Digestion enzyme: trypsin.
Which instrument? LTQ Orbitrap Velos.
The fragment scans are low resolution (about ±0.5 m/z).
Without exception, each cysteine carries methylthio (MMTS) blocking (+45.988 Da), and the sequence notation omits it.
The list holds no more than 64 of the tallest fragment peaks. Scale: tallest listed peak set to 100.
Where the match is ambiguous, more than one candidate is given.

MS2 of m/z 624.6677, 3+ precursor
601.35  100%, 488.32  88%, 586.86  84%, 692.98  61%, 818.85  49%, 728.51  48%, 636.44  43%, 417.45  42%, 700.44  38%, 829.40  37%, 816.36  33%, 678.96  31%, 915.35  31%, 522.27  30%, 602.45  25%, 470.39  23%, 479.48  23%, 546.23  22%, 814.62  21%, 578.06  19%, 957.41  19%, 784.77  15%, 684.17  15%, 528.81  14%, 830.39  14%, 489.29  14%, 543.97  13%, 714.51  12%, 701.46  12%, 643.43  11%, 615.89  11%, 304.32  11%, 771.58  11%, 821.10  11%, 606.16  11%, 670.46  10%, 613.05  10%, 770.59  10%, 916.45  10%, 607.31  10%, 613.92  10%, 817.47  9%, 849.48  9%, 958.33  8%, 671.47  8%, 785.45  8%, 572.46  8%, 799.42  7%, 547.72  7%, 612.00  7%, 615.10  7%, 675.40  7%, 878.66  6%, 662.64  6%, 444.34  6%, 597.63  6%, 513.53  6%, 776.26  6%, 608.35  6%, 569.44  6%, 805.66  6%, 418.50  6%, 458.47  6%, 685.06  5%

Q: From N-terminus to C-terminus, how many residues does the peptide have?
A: It contains 16 residues.

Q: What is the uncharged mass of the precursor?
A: The calculation (m/z − 1.00728) × 3 returns 1870.981 Da.

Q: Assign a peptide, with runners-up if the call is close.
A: LMDKNDVVQEVLAIER
ID confidence: 99%

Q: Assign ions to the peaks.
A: [(304.32, "y2"), (417.45, "y3"), (418.50, "y3 13C"), (458.47, "b8^2"), (479.48, "y8^2"), (488.32, "y4"), (489.29, "y4 13C"), (522.27, "b9^2"), (528.81, "y9^2"), (569.44, "y10-H2O^2"), (586.86, "b10^2"), (601.35, "y5"), (602.45, "y5 13C"), (692.98, "y12^2 or b12^2"), (700.44, "y6"), (701.46, "y6 13C"), (728.51, "b13^2"), (784.77, "b14^2"), (799.42, "b7-NH3"), (814.62, "y14^2"), (816.36, "b7"), (817.47, "b7 13C"), (829.40, "y7"), (830.39, "y7 13C"), (849.48, "b15^2"), (915.35, "b8"), (916.45, "b8 13C"), (957.41, "y8"), (958.33, "y8 13C")]

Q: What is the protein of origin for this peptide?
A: Selenoprotein F (BEMITA_LOCUS2980, A0A9P0F0S9), residues 124 to 139.

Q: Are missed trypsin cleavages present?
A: Cleavage was missed after K4, for a total of 1.